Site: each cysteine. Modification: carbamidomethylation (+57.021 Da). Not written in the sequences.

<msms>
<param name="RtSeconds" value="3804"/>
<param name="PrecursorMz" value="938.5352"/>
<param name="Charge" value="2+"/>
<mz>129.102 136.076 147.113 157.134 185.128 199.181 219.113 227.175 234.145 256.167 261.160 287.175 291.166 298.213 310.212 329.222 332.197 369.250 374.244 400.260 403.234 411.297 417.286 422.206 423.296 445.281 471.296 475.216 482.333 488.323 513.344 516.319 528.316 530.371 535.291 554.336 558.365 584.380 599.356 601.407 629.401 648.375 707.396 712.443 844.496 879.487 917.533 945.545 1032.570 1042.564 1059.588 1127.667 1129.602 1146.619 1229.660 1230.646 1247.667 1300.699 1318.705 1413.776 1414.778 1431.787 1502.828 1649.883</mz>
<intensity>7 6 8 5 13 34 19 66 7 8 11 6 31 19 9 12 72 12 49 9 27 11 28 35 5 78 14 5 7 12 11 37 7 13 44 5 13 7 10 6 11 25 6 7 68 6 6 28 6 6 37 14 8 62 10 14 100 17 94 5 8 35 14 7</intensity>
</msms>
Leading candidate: ILFALATSNTPVILMGSK (99%)
Bond coverage: 15 of 17 | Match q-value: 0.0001 | Stretches of unproven order: P11-V12
Ions assigned: 129.102 = y1-H2O; 147.113 = y1; 157.134 = AL-CO internal; 185.128 = AL internal; 199.181 = a2; 219.113 = FA internal; 227.175 = b2; 234.145 = y2; 256.167 = ALA internal; 261.160 = LF internal; 291.166 = y3; 310.212 = PVI internal; 332.197 = LFA internal; 374.244 = b3; 403.234 = FALA internal; 417.286 = a4; 422.206 = y4; 423.296 = PVIL internal; 445.281 = b4; 530.371 = a5; 535.291 = y5; 554.336 = PVILM internal; 558.365 = b5; 601.407 = a6; 629.401 = b6; 648.375 = y6; 707.396 = y14-H2O²⁺; 712.443 = b7-H2O; 844.496 = y8; 945.545 = y9; 1032.570 = b10; 1042.564 = y10-NH3; 1059.588 = y10; 1129.602 = y11-NH3; 1146.619 = y11; 1229.660 = y12-H2O; 1230.646 = y12-NH3; 1247.667 = y12; 1300.699 = y13-H2O; 1318.705 = y13; 1413.776 = y14-H2O; 1414.778 = y14-H2O isotope; 1431.787 = y14; 1502.828 = y15; 1649.883 = y16

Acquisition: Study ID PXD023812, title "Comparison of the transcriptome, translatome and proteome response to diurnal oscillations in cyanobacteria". The biological source of the sample is Synechocystis sp. PCC 6803 substr. GT-I. Sample conditions: strain: PCC 6803 substrain GT-I; material: cells; medium: BG-11; setting: turbidostat photobioreactor, artificial day-night light regime, 7% CO2. The enzyme used for digestion was trypsin. How were the spectra acquired? On Q Exactive HF, using HCD.